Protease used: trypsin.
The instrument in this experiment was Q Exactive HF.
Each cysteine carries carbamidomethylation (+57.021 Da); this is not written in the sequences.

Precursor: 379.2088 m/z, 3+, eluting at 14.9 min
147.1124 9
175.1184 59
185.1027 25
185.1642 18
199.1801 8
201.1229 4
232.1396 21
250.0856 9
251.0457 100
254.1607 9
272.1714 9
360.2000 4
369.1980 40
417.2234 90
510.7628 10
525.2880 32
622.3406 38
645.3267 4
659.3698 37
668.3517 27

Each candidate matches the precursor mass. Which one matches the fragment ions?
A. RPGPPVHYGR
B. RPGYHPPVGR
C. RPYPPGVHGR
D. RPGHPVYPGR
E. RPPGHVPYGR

C: RPYPPGVHGR. The counts of b and y ions that match are 3 for A, 3 for B, 10 for C, 3 for D and 3 for E.

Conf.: very strong
What each peak is: y1 at 175.1184 | y2 at 232.1396 | y3 at 369.1980 | y3++ at 185.1027 | y5 at 525.2880 | y6 at 622.3406 | y7++ at 360.2000 | b2 at 254.1607 | b3 at 417.2234 | b6 at 668.3517